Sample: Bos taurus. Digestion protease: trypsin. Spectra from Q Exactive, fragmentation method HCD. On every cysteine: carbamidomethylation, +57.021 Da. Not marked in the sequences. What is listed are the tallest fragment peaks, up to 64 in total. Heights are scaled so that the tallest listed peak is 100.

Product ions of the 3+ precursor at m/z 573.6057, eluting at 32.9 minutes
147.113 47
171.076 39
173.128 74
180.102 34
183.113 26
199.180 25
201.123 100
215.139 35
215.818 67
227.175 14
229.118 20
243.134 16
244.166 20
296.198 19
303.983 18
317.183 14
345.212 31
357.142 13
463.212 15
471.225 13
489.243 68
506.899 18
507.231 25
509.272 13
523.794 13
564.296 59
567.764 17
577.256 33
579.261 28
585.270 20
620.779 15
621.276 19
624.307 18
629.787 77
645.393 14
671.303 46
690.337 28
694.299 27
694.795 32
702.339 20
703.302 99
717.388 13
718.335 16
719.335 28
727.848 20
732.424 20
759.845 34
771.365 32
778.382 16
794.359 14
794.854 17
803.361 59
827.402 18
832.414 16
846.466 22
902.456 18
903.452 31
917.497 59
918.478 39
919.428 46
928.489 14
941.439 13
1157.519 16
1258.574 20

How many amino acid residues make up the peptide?
15 residues.

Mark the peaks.
y1 +K 147.11
y4 +NSD 463.21
y5 +N 577.26
y6 +L 690.34
y7 +H 827.40
y8 +N 941.44
y8++ 471.23
y10 +SE 1157.52
y10++ 579.26
y11 +T 1258.57
y11++ 629.79
y12++ +M(ox) 703.30
y13++ +I 759.85
y13+++ 506.90
y14++ +S 803.36
b2 +LS 201.12
y11-H2O++ 620.78
y11-NH3++ 621.28
y12-CH4SO++ 671.30
y12-H2O++ 694.30
y12-NH3++ 694.80
y13-CH4SO++ 727.85
y14-CH4SO++ 771.37
y14-H2O++ 794.36
y14-NH3++ 794.85
b2-H2O 183.11
b3-H2O 296.20
a2 173.13
y13+++ isotope 507.23

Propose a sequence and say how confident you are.
1. LSIM(ox)TSENHLNNSDK: 99%
Likely also present: EVANSTANLVK, charge 2, m/z 573.31; its peaks: b2 229.12, y6 645.39, y7 732.42, y8 846.47, y9 917.50